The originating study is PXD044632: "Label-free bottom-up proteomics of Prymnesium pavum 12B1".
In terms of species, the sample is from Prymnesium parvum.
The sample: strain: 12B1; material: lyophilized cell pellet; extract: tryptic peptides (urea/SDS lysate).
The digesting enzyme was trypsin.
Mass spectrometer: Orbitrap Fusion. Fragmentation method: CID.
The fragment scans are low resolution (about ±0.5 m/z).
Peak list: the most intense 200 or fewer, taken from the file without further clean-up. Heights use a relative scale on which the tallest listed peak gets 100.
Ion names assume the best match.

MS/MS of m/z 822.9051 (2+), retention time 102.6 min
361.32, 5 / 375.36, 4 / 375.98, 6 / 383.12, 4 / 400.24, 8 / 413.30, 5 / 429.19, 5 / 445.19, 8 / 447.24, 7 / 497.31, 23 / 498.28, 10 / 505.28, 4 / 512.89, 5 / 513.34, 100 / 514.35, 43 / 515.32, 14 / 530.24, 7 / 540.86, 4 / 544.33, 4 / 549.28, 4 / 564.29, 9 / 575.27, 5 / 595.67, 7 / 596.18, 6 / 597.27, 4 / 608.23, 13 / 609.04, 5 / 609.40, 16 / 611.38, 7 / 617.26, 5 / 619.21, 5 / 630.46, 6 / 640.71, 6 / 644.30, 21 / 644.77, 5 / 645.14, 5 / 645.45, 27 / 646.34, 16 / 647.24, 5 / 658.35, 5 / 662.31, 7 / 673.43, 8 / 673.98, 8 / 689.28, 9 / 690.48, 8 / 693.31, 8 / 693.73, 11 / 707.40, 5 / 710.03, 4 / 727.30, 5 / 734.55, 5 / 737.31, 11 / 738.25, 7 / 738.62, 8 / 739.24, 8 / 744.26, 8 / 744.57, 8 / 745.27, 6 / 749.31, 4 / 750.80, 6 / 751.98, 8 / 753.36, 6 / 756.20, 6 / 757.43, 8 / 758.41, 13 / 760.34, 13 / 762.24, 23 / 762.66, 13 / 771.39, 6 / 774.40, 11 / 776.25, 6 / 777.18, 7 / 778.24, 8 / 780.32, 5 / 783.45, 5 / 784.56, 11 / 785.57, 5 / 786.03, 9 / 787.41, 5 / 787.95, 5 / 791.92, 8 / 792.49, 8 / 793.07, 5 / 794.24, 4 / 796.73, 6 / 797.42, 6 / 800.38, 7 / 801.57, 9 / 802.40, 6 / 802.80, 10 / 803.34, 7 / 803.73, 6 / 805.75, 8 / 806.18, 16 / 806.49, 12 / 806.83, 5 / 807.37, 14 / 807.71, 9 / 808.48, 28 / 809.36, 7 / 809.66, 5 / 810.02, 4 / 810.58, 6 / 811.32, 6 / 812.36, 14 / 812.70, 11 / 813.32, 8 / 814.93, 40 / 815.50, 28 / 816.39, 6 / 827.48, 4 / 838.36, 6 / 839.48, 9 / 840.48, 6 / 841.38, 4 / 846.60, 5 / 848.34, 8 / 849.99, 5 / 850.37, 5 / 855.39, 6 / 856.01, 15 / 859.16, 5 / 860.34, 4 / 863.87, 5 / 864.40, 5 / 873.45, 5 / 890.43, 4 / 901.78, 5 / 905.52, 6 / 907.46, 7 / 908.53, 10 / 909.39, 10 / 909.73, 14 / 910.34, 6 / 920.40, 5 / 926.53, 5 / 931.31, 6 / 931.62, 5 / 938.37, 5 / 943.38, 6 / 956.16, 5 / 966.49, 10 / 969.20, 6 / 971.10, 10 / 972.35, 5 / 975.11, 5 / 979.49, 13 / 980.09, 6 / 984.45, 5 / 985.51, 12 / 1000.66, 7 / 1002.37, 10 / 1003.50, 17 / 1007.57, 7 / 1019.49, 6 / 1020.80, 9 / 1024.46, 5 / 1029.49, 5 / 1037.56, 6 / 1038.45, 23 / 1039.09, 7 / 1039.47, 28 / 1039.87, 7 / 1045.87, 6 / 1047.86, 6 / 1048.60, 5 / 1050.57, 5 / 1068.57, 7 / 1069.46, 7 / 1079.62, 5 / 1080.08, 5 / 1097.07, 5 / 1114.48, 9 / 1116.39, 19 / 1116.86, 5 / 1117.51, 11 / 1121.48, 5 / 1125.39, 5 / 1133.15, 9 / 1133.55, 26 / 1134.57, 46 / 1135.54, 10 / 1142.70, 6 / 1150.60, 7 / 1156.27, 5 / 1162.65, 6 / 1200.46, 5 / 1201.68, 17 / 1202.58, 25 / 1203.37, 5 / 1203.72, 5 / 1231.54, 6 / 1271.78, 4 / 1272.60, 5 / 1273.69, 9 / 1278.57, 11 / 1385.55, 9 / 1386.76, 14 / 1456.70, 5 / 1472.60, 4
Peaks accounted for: 513.34 [y4+] | 514.35 [y4+ isotope] | 644.30 [y5+] | 608.23 [b5+] | 737.31 [b6+] | 908.53 [y7+] | 1114.48 [b9-H2O+] | 445.19 [b4+] | 1019.49 [y8-H2O+] | 1037.56 [y8+] | 838.36 [b7+] | 609.04 [b5+ isotope] | 890.43 [y7-H2O+]
What it could be:
1) LM(+15.99)LAYETYMPQLR (confidence 0.90)
Modifications: oxidation on M2
Elemental formula: C74H117N17O21S2
Precursor mass error: -5.8 ppm
Intensity explained: 13%
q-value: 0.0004
Protein match: V-type proton ATPase subunit E (AB1Y20_000141, A0AB34K799)
Location: 203-215
Species: Prymnesium parvum